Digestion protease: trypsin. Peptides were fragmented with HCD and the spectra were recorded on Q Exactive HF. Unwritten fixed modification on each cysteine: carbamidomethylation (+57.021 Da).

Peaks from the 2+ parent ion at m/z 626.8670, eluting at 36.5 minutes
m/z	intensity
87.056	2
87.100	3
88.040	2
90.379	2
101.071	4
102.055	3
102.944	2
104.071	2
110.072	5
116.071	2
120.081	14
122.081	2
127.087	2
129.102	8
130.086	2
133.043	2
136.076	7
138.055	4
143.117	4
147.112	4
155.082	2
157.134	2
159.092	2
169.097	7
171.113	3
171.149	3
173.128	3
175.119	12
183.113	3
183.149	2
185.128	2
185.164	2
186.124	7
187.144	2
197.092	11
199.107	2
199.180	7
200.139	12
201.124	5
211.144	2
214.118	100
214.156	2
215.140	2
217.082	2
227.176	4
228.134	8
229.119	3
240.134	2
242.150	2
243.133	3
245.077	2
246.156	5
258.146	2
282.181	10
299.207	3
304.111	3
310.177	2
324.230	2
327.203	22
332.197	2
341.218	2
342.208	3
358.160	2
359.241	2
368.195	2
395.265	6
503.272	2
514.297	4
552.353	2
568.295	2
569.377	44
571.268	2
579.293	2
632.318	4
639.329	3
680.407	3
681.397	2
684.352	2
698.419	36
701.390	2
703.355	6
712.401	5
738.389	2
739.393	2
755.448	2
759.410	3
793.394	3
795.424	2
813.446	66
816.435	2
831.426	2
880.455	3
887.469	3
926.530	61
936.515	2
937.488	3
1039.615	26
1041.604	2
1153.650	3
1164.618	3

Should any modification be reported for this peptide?
No reportable modification.

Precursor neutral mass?
It is 1251.719 Da, since (m/z − 1.00728) × 2 gives that value.

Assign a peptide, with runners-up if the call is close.
VNILDEPIIAR [99%]

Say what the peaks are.
87.056,imm(N)
88.040,imm(D)
102.055,imm(E)
157.134,int. IA-CO
175.119,y1
183.149,int. PI-CO
185.128,int. IA
186.124,a2
197.092,b2-NH3
199.180,int. IL-CO
200.139,int. NI-CO
201.124,int. LD-CO
211.144,int. PI
214.118,b2
217.082,int. DE-CO
227.176,int. IL
228.134,int. NI
229.119,int. LD
245.077,int. DE
246.156,y2
299.207,a3
310.177,b3-NH3
324.230,int. PII
327.203,b3
341.218,int. NIL
358.160,int. LDE
359.241,y3
395.265,int. PIIA
552.353,y5-NH3
569.377,y5
680.407,y6-H2O
681.397,y6-NH3
684.352,b6
698.419,y6
813.446,y7
926.530,y8
1039.615,y9
1153.650,y10

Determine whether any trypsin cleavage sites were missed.
Count: 0.

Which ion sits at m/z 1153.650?
m/z 1153.650: y10, the last 10 residues (NILDEPIIAR), charge 1+.

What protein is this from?
F5/8 type C domain-containing protein (PMEA_00001636, A0AAU9WC88, Pocillopora meandrina), residues 99 to 109 (shared; other genes: 1).